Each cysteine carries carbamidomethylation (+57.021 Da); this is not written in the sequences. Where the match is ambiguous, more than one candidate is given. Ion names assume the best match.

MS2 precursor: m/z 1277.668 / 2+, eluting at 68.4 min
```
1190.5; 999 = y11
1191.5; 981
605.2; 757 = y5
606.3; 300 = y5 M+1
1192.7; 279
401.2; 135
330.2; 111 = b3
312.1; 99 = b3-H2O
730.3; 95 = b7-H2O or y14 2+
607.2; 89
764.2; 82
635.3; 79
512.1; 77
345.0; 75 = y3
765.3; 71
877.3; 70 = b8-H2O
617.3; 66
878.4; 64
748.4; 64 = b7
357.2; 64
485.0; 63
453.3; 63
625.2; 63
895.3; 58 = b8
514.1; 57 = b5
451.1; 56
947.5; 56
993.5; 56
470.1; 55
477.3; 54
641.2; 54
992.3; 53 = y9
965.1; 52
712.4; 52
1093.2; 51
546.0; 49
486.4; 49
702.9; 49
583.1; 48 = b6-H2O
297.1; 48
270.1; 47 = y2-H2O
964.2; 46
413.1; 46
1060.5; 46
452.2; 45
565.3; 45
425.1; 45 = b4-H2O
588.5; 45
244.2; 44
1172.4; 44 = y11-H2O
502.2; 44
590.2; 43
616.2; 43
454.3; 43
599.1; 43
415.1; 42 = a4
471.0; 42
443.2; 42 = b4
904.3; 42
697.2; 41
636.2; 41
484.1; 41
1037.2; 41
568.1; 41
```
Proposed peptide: LDTIASFFSIGVIPTGSQDPYGLR
Estimated probability: 90%
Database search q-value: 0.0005; From protein: Glycine--tRNA ligase beta subunit (glyS, P54381); Residues: 458-481; Protein's organism: Bacillus subtilis; Measured neutral mass: 2553.321 Da; Order not fixed by the main ion series: L1-T3, S6-F7, S9-I13, P14-T15, G16-D19, P20-Y21, G22-R24

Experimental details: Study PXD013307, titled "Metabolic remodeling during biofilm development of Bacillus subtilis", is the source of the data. The specimen is from Bacillus subtilis subsp. subtilis NCIB 3610 = ATCC 6051 = DSM 10. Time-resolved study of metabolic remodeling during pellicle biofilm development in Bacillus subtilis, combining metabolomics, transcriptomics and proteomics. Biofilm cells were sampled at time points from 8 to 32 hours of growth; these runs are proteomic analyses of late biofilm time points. Recorded for this sample: strain: NCIB 3610; material: pellicle biofilm cells; time: 28 h. The enzyme used for digestion was trypsin. The fragments were produced by HCD. Fragment masses are of low resolution, good to about 0.5 m/z.